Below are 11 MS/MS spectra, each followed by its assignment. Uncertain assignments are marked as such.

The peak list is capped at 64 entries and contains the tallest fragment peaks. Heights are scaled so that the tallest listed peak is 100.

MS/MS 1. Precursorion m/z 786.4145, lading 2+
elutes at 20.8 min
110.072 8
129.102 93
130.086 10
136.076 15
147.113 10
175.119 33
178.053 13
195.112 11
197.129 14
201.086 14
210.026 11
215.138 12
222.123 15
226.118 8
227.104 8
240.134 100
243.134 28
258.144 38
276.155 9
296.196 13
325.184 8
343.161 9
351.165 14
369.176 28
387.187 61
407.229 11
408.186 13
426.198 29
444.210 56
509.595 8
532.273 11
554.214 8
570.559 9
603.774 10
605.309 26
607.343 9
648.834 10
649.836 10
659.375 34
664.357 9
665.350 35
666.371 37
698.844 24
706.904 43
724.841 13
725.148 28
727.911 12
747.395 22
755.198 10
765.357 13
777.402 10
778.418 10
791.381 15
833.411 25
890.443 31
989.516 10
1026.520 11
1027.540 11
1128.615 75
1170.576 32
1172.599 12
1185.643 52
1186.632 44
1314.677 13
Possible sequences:
1) EKEPVVVE(cam)TVEEK, uncertain
2) EKEPVVVETVE(cam)EK, outside chance
Same sequence; the site is what is uncertain.
Fragment matches (first sequence):
- 240.134: b2-H2O
- 129.102: y1-H2O
- 387.187: b3
- 1185.643: y10
- 258.144: b2
- 665.350: b6-NH3
- 890.443: y7
- 369.176: b3-H2O
- 605.309: y5
- 791.381: y6
- 296.196: internal PVV
- 1314.677: y11
- 989.516: y8
- 648.834: b11^2+
- 777.402: prec-H2O^2+
- 147.113: y1
- 130.086: y1-NH3
- 664.357: b6-H2O
- 276.155: y2

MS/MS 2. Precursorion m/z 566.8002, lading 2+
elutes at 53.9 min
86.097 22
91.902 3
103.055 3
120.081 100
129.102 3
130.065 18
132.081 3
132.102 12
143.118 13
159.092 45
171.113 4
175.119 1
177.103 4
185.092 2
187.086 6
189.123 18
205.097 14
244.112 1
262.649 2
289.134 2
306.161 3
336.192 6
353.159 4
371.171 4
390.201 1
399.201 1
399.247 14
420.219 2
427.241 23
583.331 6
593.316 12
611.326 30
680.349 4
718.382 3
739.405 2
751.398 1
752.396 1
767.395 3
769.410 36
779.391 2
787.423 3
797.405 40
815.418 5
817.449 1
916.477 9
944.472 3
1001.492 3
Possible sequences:
1) (cam)-RGGVPSWFGL, uncertain
Fragment matches:
- 120.081: F immonium
- 159.092: W immonium
- 797.405: b7
- 769.410: a7
- 611.326: b6
- 427.241: b4
- 86.097: L/I immonium
- 189.123: y2
- 399.247: a4
- 205.097: internal FG
- 593.316: b6-H2O
- 132.102: y1
- 916.477: a8
- 583.331: a6
- 336.192: y3
- 171.113: y2-H2O
- 371.171: internal PSW
- 353.159: internal PSW-H2O
- 177.103: internal FG-CO
- 1001.492: b9
- 944.472: b8
- 185.092: internal PS
- 779.391: b7-H2O
- 262.649: b5^2+
- 390.201: b7-H2O^2+

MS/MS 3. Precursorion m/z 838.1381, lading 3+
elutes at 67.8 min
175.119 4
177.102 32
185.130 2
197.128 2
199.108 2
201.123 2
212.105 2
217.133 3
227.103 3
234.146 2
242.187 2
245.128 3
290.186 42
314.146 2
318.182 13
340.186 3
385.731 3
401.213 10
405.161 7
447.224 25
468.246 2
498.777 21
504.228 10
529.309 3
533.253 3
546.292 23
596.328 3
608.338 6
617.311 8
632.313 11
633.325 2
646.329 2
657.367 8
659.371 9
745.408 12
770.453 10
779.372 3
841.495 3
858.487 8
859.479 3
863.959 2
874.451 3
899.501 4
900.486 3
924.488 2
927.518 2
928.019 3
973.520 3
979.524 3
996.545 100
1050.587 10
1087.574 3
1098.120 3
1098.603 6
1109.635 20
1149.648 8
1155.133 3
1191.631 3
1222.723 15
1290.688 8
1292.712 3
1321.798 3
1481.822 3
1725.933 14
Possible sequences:
1) (cam)-FLEVIKPFC(cam)VILPEIQKPER, favoured
Fragment matches:
- 996.545: y8
- 290.186: a2
- 177.102: a1
- 447.224: b3
- 546.292: b4
- 498.777: y8^2+
- 1109.635: y9
- 1222.723: y10
- 1725.933: y14
- 318.182: b2
- 504.228: internal PFC(cam)V
- 401.213: y3
- 770.453: y6
- 659.371: b5
- 617.311: internal PFC(cam)VI
- 1290.688: b10
- 657.367: y5
- 405.161: internal PFC(cam)
- 175.119: y1
- 899.501: y7
- 529.309: y4
- 1321.798: y11
- 340.186: internal LPE
- 928.019: y15^2+ iso1
- 1481.822: y12
- 533.253: internal KPFC(cam)
- 227.103: internal PE
- 1098.120: y18^2+
- 245.128: internal PF
- 385.731: y6^2+
- 979.524: y8-NH3
- 1191.631: b9
- 217.133: internal PF-CO
- 468.246: internal PEIQ
- 927.518: y15^2+
- 199.108: internal PE-CO
- 242.187: internal IK

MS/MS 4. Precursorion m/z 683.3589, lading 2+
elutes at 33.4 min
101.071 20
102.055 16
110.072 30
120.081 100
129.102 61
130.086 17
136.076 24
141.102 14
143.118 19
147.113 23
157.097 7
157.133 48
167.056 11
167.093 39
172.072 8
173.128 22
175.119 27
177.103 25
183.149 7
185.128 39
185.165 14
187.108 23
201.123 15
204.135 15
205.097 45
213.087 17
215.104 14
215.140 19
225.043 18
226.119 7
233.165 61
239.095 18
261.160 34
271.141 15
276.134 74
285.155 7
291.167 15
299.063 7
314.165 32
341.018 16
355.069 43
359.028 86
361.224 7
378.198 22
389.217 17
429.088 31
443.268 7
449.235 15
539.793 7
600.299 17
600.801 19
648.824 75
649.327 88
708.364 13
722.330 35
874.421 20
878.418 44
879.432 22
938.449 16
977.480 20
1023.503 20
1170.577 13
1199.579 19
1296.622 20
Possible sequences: unknown

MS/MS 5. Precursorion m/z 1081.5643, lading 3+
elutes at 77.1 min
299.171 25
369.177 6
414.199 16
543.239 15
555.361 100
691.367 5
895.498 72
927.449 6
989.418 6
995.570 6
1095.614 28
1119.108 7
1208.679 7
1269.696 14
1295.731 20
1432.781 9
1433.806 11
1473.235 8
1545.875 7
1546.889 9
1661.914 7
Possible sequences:
1) (cam)-LQDEYDSVLYSIVDLHSITVPQDPAVLR, uncertain
Fragment matches:
- 555.361: y5
- 895.498: y8
- 1095.614: y10
- 299.171: b2
- 1295.731: y12
- 414.199: b3
- 543.239: b4
- 1546.889: y14 iso1
- 1432.781: y13
- 1545.875: y14
- 989.418: b8-H2O

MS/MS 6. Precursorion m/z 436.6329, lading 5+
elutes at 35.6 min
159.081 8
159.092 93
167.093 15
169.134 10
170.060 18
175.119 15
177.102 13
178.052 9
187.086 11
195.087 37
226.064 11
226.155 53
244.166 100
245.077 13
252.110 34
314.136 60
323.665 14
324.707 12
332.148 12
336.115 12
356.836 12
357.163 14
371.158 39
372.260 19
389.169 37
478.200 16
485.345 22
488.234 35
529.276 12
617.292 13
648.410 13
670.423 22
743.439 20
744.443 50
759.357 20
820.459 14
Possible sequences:
1) (cam)-GHHVWVTKDELGDYLKPK, outside chance
2) GH(cam)HVWVTKDELGDYLKPK, outside chance
Same sequence; the site is what is uncertain.
Fragment matches (first sequence):
- 244.166: y2
- 159.092: W immonium
- 226.155: y2-H2O
- 371.158: b3-H2O
- 195.087: b3^2+
- 389.169: b3
- 488.234: b4
- 252.110: b2
- 485.345: y4
- 372.260: y3
- 820.459: y7
- 648.410: y5
- 245.077: internal DE
- 324.707: y5^2+

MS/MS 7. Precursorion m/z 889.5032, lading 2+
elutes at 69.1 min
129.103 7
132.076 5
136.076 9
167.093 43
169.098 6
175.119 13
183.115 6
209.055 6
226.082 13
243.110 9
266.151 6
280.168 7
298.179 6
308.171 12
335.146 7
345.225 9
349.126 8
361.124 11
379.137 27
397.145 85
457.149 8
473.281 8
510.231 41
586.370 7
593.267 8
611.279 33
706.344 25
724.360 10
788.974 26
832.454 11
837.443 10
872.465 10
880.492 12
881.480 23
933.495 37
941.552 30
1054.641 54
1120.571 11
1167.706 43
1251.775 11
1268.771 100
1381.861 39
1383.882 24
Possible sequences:
1) DSH(cam)LTLLNQLLQGLR, outside chance
2) (cam)-DSHLTLLNQLLQGLR, outside chance
3) D(cam)SHLTLLNQLLQGLR, outside chance
Same sequence; the site is what is uncertain.
Fragment matches (first sequence):
- 1268.771: y11
- 397.145: b3
- 1054.641: y9
- 1167.706: y10
- 510.231: b4
- 1381.861: y12
- 933.495: b8-H2O
- 611.279: b5
- 941.552: y8
- 379.137: b3-H2O
- 706.344: b6-H2O
- 175.119: y1
- 880.492: prec-H2O^2+
- 308.171: internal H(cam)L
- 837.443: b7
- 724.360: b6
- 243.110: internal NQ
- 345.225: y3
- 473.281: y4
- 593.267: b5-H2O
- 586.370: y5

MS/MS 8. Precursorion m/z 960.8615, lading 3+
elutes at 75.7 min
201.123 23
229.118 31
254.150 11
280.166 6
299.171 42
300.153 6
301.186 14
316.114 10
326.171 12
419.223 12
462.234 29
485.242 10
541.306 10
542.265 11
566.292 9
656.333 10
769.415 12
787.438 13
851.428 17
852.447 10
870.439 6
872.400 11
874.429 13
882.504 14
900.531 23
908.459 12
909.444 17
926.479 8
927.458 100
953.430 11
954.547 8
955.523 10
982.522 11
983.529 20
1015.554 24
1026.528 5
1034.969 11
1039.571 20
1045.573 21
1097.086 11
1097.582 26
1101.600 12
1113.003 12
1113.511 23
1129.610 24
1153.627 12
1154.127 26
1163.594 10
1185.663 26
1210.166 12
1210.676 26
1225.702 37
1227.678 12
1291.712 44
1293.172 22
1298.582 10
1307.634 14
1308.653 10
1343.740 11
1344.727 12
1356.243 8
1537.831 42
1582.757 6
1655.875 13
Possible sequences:
1) (cam)-LQYLIDLGRVDPSQPIDLTQLVNGR, outside chance
Fragment matches:
- 1291.712: y23^2+
- 299.171: b2
- 1537.831: y14
- 462.234: b3
- 1097.582: y20^2+ iso1
- 1210.676: y22^2+ iso1
- 1154.127: y21^2+ iso1
- 1015.554: y9
- 900.531: y8
- 1039.571: y19^2+
- 787.438: y7
- 1655.875: b14
- 1344.727: b24-H2O^2+
- 1210.166: y22^2+
- 769.415: y14^2+
- 1153.627: y21^2+
- 326.171: internal PID
- 1343.740: b11
- 1097.086: y20^2+
- 541.306: y5-NH3
- 955.523: b8-H2O

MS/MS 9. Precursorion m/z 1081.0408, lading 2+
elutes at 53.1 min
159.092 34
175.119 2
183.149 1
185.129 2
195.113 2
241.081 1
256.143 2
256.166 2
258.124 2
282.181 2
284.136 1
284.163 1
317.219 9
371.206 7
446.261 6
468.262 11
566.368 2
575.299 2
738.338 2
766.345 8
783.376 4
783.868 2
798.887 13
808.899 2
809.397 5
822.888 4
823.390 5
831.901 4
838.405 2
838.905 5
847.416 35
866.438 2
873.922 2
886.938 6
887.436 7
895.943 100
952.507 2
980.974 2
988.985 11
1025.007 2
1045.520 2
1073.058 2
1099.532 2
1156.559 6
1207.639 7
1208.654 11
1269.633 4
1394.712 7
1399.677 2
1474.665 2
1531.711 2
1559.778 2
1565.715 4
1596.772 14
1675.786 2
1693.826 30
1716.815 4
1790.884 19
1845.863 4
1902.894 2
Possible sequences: no reliable match

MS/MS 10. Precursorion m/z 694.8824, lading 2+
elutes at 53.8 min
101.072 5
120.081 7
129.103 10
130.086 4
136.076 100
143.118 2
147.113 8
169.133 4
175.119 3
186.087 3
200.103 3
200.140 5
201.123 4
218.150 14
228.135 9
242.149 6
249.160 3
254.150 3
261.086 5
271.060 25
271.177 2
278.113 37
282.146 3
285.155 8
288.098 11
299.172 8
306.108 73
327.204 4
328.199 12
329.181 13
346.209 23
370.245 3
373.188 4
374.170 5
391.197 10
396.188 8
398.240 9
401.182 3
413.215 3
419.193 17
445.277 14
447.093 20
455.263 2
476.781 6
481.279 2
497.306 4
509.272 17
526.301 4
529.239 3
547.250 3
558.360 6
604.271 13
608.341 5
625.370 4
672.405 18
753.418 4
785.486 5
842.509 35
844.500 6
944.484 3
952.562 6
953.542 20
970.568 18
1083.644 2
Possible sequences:
1) (fo)-NYIQGINLVQAK, probable
Theoretical neutral mass: 1387.7460 Da; Precursor mass error: +3.1 ppm; Taxon: Homo sapiens; Stretches of unproven order: N1-Y2
Fragment matches:
- 136.076: Y immonium
- 306.108: b2
- 278.113: a2
- 842.509: y8
- 346.209: y3
- 953.542: y9-NH3
- 970.568: y9
- 672.405: y6
- 419.193: b3
- 218.150: y2
- 445.277: y4
- 329.181: y3-NH3
- 604.271: b5
- 328.199: y3-H2O
- 288.098: b2-H2O
- 391.197: a3
- 129.103: y1-H2O
- 398.240: internal GINL
- 228.135: internal IN
- 147.113: y1
- 299.172: internal IQG
- 285.155: internal GIN
- 242.149: internal IQ
- 558.360: y5
- 101.072: Q immonium
- 785.486: y7
- 200.140: y2-H2O
- 327.204: internal NLV
- 201.123: y2-NH3
- 130.086: y1-NH3
- 944.484: b8
- 401.182: b3-H2O
- 413.215: internal QGIN
- 529.239: b4-H2O
- 186.087: internal QG
- 547.250: b4
- 200.103: internal QA
- 1083.644: y10
- 455.263: internal NLVQ

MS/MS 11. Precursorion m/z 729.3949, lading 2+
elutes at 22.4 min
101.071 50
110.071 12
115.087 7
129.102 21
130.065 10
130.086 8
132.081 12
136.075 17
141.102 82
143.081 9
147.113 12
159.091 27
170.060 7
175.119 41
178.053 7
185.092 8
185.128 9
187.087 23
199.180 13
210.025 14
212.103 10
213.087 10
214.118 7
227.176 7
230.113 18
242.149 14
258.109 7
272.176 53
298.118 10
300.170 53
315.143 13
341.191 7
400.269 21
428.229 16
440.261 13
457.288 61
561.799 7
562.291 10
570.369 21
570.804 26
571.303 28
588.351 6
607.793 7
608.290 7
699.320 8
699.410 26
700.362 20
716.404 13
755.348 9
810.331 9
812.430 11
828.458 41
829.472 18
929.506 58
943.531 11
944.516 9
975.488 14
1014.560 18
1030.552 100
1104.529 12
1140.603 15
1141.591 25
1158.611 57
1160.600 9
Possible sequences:
1) LWQTTEEIPK(cam)R, favoured
Fragment matches:
- 1030.552: y8
- 457.288: y3
- 929.506: y7
- 1158.611: y9
- 272.176: a2
- 300.170: b2
- 101.071: Q immonium
- 828.458: y6
- 175.119: y1
- 571.303: y9-H2O^2+ iso1
- 159.091: W immonium
- 570.804: y9-H2O^2+
- 699.410: y5
- 1141.591: y9-NH3
- 570.369: y4
- 230.113: internal QT
- 428.229: b3
- 1140.603: y9-H2O
- 440.261: y3-NH3
- 315.143: internal WQ
- 212.103: internal QT-H2O

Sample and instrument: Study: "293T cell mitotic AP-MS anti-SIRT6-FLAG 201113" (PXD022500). Sample source (organism): Homo sapiens. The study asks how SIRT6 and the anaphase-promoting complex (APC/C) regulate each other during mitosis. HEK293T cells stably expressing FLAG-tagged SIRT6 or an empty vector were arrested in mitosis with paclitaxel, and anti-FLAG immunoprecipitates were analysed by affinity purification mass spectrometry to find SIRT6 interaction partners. Conditions of this sample: strain: HEK293T; material: cells; treatment: paclitaxel (mitotic arrest); time: mitosis; medium: DMEM with 10% fetal bovine serum; extract: anti-FLAG immunoprecipitation, in-gel digest. The sample was digested using trypsin. Setup: Q Exactive HF, HCD.